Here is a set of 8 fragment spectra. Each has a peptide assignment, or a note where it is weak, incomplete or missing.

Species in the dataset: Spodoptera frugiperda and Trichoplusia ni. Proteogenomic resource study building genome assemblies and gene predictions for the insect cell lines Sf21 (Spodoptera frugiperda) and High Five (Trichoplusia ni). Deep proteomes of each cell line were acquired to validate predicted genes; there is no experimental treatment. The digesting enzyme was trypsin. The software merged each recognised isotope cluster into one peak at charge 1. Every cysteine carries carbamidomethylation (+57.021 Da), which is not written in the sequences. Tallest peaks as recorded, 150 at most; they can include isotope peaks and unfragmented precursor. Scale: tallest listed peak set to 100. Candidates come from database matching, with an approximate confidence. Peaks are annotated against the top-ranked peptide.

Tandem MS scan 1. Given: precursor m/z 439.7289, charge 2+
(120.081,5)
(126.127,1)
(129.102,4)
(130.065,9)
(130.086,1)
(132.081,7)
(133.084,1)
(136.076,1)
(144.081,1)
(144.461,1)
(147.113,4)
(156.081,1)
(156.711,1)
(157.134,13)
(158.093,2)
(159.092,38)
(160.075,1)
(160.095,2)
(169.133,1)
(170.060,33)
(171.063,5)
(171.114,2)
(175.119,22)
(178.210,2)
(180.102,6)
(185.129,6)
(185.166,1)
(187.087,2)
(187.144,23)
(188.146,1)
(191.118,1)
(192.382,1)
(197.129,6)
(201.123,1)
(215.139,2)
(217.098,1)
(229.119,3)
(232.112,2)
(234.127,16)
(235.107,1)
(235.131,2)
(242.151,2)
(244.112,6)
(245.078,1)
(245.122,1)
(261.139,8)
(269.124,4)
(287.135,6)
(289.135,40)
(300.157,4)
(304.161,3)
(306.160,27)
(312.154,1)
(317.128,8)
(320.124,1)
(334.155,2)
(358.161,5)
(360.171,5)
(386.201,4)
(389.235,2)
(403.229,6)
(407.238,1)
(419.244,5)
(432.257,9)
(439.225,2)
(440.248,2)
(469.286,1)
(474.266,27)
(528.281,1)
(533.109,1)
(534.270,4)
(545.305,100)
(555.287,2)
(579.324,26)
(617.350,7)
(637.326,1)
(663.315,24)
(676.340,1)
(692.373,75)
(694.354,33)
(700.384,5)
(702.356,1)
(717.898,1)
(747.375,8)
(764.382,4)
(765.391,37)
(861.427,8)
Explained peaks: 175.119 -> y(1) | 304.161 -> y(2) | 403.229 -> y(3) | 474.266 -> y(4) | 545.305 -> y(5) | 692.373 -> y(6) | 334.155 -> b(2) | 158.093 -> y(1)-NH3 | 287.135 -> y(2)-NH3 | 386.201 -> y(3)-NH3 | 528.281 -> y(5)-NH3 | 306.160 -> a(2) | 171.114 -> AV internal | 201.123 -> VE-CO internal | 229.119 -> VE internal | 242.151 -> AAV internal | 300.157 -> AVE internal | 120.081 -> F immonium | 159.092 -> W immonium | 160.095 -> W immonium M+1
Suggested sequence: WFAAVER 0.99
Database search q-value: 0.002; Protein: Neutral ceramidase (LOC113497718, A0A7E5VXZ3)

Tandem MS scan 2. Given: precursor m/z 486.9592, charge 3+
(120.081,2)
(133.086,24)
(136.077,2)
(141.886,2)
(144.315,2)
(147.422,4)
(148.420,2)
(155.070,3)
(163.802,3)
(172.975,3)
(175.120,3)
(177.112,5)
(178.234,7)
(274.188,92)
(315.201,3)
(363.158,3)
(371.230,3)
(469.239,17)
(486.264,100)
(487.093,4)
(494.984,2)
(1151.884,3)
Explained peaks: -
Suggested sequence: no reliable match

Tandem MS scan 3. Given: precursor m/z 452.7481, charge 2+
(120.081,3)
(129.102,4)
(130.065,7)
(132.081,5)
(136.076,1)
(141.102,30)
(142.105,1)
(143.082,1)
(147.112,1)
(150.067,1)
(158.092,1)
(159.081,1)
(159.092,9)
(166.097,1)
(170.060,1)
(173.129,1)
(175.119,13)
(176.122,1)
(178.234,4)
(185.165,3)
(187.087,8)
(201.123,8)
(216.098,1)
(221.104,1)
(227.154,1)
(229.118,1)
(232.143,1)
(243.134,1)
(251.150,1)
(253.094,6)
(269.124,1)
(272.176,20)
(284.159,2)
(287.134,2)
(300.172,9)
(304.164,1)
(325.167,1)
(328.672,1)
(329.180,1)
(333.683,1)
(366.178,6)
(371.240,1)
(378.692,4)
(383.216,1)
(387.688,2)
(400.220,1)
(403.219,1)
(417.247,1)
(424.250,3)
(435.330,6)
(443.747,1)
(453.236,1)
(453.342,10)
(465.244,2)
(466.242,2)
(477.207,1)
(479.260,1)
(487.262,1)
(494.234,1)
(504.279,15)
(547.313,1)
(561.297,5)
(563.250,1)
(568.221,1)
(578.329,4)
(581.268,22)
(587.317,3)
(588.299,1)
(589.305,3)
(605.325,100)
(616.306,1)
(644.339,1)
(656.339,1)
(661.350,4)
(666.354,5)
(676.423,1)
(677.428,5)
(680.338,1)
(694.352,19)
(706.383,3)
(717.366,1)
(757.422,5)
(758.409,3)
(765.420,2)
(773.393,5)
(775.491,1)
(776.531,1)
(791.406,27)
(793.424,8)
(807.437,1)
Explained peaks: 175.119 -> y(1) | 304.164 -> y(2) | 417.247 -> y(3) | 504.279 -> y(4) | 605.325 -> y(5) | 791.406 -> y(6) | 300.172 -> b(2) | 158.092 -> y(1)-NH3 | 287.134 -> y(2)-NH3 | 400.220 -> y(3)-NH3 | 587.317 -> y(5)-H2O | 588.299 -> y(5)-NH3 | 773.393 -> y(6)-H2O | 272.176 -> a(2) | 443.747 -> parent-H2O^2 | 173.129 -> SL-CO internal | 201.123 -> SL internal | 243.134 -> LE internal | 159.092 -> W immonium | 176.122 -> y(1) M+1
Suggested sequence: LWTSLER 0.98
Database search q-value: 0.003

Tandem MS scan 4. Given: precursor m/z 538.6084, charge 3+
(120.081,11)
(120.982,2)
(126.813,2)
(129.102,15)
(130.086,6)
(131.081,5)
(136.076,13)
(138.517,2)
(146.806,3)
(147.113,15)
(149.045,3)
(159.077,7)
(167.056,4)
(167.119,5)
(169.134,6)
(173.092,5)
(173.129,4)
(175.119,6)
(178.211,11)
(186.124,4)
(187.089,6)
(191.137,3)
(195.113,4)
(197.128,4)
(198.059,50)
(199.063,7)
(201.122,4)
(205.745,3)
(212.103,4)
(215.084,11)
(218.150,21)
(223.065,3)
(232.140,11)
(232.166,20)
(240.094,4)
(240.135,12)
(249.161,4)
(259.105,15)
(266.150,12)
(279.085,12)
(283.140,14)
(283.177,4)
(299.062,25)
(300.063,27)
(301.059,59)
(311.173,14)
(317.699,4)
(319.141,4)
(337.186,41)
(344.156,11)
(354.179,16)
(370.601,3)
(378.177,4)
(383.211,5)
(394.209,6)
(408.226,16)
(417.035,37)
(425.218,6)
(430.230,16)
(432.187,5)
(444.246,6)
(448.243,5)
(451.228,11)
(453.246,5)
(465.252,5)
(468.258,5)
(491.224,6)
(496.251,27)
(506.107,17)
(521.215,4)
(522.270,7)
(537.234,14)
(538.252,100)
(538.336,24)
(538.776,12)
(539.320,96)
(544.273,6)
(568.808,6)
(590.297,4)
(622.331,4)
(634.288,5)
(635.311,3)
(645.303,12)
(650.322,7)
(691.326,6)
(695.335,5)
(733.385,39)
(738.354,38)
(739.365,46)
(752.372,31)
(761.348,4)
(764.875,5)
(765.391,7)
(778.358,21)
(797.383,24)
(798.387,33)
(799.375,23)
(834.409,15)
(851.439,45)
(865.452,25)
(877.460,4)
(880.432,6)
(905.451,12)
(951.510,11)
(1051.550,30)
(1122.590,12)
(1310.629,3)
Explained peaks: -
Suggested sequence: unidentified

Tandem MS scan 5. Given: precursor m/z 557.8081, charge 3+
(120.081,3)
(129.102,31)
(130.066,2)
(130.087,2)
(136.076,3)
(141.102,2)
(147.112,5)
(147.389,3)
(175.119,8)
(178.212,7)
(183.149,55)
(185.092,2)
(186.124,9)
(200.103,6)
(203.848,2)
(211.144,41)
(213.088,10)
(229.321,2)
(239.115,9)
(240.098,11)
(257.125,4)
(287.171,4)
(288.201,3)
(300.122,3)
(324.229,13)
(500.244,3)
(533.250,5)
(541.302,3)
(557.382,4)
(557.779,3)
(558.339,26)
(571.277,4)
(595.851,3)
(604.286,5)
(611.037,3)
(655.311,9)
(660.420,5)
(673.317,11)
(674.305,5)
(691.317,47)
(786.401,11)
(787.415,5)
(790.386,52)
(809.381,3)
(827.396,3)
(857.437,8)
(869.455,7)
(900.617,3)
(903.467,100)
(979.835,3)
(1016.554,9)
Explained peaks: -
Suggested sequence: none found

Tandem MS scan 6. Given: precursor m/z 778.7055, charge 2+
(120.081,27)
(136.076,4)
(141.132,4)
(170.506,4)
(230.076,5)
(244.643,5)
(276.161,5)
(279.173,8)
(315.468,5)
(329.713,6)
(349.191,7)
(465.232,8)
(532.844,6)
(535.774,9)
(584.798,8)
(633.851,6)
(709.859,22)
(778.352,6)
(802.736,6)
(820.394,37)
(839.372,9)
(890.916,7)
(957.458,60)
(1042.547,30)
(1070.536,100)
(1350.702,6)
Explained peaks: -
Suggested sequence: no reliable match

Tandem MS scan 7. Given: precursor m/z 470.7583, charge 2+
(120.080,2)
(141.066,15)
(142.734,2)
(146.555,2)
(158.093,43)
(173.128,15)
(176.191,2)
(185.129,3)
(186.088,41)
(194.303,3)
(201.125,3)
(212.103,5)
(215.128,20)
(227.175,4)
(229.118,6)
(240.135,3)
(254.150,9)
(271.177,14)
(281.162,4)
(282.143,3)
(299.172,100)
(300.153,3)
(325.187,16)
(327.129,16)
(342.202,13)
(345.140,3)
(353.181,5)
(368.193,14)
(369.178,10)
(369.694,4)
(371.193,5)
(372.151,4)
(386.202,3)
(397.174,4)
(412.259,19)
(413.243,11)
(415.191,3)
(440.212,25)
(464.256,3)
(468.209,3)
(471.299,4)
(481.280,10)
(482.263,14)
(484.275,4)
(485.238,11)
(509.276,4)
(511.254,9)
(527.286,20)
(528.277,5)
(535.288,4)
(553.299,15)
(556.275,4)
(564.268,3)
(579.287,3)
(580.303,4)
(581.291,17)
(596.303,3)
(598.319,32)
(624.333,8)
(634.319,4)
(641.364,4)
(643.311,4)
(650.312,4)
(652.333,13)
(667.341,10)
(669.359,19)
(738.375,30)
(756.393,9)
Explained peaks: -
Suggested sequence: none found

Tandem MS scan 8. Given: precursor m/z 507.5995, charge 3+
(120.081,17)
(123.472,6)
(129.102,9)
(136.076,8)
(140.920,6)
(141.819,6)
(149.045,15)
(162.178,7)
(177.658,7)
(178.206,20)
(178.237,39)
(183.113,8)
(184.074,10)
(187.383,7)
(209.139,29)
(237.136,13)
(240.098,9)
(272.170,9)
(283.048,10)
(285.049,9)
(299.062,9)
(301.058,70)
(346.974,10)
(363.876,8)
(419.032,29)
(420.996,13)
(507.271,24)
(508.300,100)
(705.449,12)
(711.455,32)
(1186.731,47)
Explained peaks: -
Suggested sequence: unassigned